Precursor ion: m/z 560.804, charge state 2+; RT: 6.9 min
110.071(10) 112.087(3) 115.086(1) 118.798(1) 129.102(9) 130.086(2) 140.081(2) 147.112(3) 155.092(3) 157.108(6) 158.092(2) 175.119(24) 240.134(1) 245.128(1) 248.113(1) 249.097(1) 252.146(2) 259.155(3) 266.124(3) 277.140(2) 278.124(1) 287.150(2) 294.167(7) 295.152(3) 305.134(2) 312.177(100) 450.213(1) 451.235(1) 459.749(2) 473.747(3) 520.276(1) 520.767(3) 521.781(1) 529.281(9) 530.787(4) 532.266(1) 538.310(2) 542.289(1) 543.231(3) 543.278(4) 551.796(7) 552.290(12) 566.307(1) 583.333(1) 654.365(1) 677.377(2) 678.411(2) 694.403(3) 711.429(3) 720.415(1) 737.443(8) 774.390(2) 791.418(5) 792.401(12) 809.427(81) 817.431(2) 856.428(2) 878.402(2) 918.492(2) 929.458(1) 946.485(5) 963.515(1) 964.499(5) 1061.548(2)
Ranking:
1) RFYVKDHR 99%
Modified residues: none
Molecular formula: C51H77N17O12
Monoisotopic mass: 1119.5938 Da
Backbone bonds with an ion: 7 of 7
From protein: CDGSH iron-sulfur domain-containing protein 1 (CISD1, Q9NZ45)
Location: 33-40
Species: Homo sapiens
Neutral mass: 1119.593 Da
Identified fragments:
110.071(10)[imm. H] 112.087(3)[imm. R-17] 115.086(1)[none] 118.798(1)[none] 129.102(9)[none] 130.086(2)[none] 140.081(2)[none] 147.112(3)[none] 155.092(3)[none] 157.108(6)[y1-18] 158.092(2)[y1-17] 175.119(24)[y1] 240.134(1)[none] 245.128(1)[none] 248.113(1)[none] 249.097(1)[none] 252.146(2)[none] 259.155(3)[none] 266.124(3)[none] 277.140(2)[none] 278.124(1)[none] 287.150(2)[b2-17] 294.167(7)[y2-18] 295.152(3)[y2-17] 305.134(2)[none] 312.177(100)[y2] 450.213(1)[b3-17] 451.235(1)[none] 459.749(2)[none] 473.747(3)[b7^2+] 520.276(1)[none] 520.767(3)[none] 521.781(1)[none] 529.281(9)[none] 530.787(4)[none] 532.266(1)[none] 538.310(2)[a4] 542.289(1)[none] 543.231(3)[none] 543.278(4)[none] 551.796(7)[precursor-18^2+] 552.290(12)[precursor-17^2+] 566.307(1)[b4] 583.333(1)[none] 654.365(1)[y5] 677.377(2)[b5-17] 678.411(2)[none] 694.403(3)[b5] 711.429(3)[none] 720.415(1)[none] 737.443(8)[none] 774.390(2)[none] 791.418(5)[b6-18] 792.401(12)[b6-17] 809.427(81)[b6] 817.431(2)[y6] 856.428(2)[none] 878.402(2)[none] 918.492(2)[a7] 929.458(1)[b7-17] 946.485(5)[b7] 963.515(1)[none] 964.499(5)[y7] 1061.548(2)[none]

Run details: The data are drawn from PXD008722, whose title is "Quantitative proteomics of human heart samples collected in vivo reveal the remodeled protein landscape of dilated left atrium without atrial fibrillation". Material from Homo sapiens was analysed. Experimental condition: material: right atrium biopsy; clinical group: mitral valve regurgitation; fraction: 11. Digestion enzyme: trypsin. Tandem mass spectra were obtained on Q Exactive by means of HCD fragmentation.